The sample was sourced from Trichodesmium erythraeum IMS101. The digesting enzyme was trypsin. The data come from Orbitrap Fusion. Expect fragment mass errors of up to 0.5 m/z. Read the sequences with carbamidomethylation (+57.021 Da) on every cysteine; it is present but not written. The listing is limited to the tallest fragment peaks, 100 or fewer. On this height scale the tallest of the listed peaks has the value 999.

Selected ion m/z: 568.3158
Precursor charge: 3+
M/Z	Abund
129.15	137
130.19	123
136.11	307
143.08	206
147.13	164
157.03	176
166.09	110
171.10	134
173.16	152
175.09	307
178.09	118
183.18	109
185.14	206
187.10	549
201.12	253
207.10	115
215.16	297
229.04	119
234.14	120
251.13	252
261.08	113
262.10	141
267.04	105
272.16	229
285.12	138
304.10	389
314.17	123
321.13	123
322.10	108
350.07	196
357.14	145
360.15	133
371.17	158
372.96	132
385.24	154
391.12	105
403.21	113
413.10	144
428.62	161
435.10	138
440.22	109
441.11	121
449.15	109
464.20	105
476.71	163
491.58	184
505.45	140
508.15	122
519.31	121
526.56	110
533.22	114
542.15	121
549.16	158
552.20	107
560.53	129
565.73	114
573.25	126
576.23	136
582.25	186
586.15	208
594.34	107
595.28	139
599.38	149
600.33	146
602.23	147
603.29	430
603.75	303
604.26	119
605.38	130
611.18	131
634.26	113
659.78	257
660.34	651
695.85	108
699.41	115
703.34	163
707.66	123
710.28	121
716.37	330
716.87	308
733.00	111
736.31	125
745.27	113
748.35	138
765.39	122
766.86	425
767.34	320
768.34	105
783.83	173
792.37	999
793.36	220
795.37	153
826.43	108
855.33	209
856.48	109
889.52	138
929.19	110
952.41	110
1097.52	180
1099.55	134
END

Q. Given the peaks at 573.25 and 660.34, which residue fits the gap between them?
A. For a gap of 87.09, the match is serine (S), with residue mass 87.03.

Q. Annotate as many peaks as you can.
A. 175.09 is y1+ +R; 573.25 is y4+ +EIR; 660.34 is y5+ +S; 603.29 is y10++; 659.78 is y11++ +I; 716.37 is y12++ +L; 766.86 is y13++ +T; 171.10 is b2+ +GI; 272.16 is b3+ +T; 385.24 is b4+ +L; 143.08 is a2+

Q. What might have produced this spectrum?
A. GITLISSEELSEIRR
Estimated confidence: secure, 99%

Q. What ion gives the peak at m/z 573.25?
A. The signal at m/z 573.25 corresponds to y4+, namely the last 4 residues (EIRR), charge 1+.

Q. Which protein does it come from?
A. Phosphoadenosine phosphosulfate reductase (Tery_1932, Q113Y7), residues 366 to 380.